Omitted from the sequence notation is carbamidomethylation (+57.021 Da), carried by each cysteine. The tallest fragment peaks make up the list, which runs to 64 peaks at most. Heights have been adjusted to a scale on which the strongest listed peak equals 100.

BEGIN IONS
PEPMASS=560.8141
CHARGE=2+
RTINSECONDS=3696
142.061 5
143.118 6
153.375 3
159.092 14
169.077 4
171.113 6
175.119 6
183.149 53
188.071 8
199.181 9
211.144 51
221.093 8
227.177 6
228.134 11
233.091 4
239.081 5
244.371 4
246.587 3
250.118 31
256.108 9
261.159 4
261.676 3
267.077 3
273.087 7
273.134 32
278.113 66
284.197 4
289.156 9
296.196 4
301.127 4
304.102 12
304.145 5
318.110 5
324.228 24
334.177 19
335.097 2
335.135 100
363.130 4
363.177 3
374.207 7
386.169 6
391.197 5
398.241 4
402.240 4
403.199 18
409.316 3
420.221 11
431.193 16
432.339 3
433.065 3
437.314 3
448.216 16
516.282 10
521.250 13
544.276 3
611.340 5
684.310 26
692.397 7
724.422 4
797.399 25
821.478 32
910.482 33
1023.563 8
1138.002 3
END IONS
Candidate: PLLLYTGMGR
Confidence: secure
Mass error: +2.3 ppm
Explained intensity: 30%
Source protein: NIF3-like protein 1 (NIF3L1, Q05B89)
Protein positions: 243-252
Species: Bos taurus
Neutral mass: 1119.614 Da
Fragment matches: 175.119 y1 | 363.177 y3 | 521.250 y5 | 684.310 y6 | 797.399 y7 | 910.482 y8 | 1023.563 y9 | 211.144 b2 | 324.228 b3 | 437.314 b4 | 183.149 a2 | 409.316 a4

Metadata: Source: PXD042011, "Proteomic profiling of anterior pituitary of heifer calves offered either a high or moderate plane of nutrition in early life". This one is from Bos taurus. Sample details: material: anterior pituitary; time: 21 weeks of age. The proteins were cleaved with trypsin. Acquisition details: instrument Q Exactive HF, fragmentation HCD.